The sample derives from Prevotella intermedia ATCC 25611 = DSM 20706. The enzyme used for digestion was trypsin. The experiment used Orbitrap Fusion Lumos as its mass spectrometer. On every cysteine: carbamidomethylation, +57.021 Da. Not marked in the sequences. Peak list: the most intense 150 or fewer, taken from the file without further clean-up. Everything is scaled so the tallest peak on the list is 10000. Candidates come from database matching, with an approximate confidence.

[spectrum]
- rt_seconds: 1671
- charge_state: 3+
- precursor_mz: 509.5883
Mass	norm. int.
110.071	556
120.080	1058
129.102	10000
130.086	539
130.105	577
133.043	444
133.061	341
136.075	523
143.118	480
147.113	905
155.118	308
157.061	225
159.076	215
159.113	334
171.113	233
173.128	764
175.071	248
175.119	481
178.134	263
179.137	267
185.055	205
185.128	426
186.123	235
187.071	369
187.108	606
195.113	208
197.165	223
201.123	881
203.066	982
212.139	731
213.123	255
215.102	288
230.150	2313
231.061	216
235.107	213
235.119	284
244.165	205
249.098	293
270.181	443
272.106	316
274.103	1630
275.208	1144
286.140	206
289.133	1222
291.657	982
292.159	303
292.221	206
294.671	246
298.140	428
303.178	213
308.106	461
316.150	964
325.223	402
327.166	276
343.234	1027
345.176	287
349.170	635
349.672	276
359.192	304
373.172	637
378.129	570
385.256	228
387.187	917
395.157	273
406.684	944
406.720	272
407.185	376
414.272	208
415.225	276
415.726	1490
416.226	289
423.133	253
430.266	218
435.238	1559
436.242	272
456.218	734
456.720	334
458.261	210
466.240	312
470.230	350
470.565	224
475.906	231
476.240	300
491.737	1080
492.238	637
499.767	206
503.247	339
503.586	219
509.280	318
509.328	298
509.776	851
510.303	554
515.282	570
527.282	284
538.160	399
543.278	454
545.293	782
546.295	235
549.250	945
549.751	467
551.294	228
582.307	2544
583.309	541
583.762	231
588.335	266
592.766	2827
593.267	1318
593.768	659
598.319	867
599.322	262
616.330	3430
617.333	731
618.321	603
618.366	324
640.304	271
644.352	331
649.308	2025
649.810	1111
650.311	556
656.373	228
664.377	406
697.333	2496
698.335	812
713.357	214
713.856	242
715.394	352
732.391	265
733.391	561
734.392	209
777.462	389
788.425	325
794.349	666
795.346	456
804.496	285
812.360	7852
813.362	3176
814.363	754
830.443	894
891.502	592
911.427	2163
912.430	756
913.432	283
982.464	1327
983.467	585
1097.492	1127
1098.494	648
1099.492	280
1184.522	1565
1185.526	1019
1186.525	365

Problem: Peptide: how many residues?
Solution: A total of 13 residues.

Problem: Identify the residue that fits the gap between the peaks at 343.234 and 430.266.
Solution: Spacing 87.032 -> serine (S), residue mass 87.032.

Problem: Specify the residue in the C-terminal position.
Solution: It is lysine (K).

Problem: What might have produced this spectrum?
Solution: TKISDAVDDFCKK (prob. 0.99)

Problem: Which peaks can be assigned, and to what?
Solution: F immonium (120.080) | y1-H2O+ (129.102) | y1-NH3+ (130.086) | y1-H2O+ 13C (130.105) | C(cam) immonium (133.043) | internal AV-CO (143.118) | y1+ (147.113) | internal DA-CO (159.076) | internal AV (171.113) | internal IS-CO (173.128) | internal SD-CO (175.071) | internal SD-H2O (185.055) | internal DA (187.071) | internal VD-CO (187.108) | internal IS (201.123) | internal SD (203.066) | b2-H2O+ (212.139) | b2-NH3+ (213.123) | internal VD (215.102) | b2+ (230.150) | internal DD (231.061) | internal SDA (274.103) | y2+ (275.208) | internal DAV (286.140) | internal CK (289.133) | y4++ (291.657) | y4++ 13C (292.159) | internal ISD-H2O (298.140) | internal FC (308.106) | internal ISD (316.150) | b3-H2O+ (325.223) | b3+ (343.234) | y5++ (349.170) | y5++ 13C (349.672) | internal SDAV (373.172) | internal DDF (378.129) | internal ISDA (387.187) | y6++ (406.684) | y6++ 13C (407.185) | internal DFC (423.133) | b4+ (430.266) | y3+ (435.238) | y3+ 13C (436.242) | y7++ (456.218) | y7++ 13C (456.720) | y12+++ (475.906) | y12+++ 13C (476.240) | y8++ (491.737) | y8++ 13C (492.238) | b5-H2O+ (527.282) | internal DDFC (538.160) | b5+ (545.293) | b5+ 13C (546.295) | y9++ (549.250) | y9++ 13C (549.751) | y4+ (582.307) | y4+ 13C (583.309) | y10-H2O++ (583.762) | a6+ (588.335) | y10++ (592.766) | y10++ 13C (593.267) | y10++ 13C2 (593.768) | b6-H2O+ (598.319) | b6-H2O+ 13C (599.322) | b6+ (616.330) | b6+ 13C (617.333) | y11-H2O++ (640.304) | y11++ (649.308) | y11++ 13C (649.810) | y11++ 13C2 (650.311) | y5+ (697.333) | y5+ 13C (698.335) | y12++ (713.357) | y12++ 13C (713.856) | b7+ (715.394) | y6-H2O+ (794.349) | y6-H2O+ 13C (795.346) | y6+ (812.360) | y6+ 13C (813.362) | y6+ 13C2 (814.363) | y7+ (911.427) | y7+ 13C (912.430) | y7+ 13C2 (913.432) | y8+ (982.464) | y8+ 13C (983.467) | y9+ (1097.492) | y9+ 13C (1098.494) | y9+ 13C2 (1099.492) | y10+ (1184.522) | y10+ 13C (1185.526) | y10+ 13C2 (1186.525)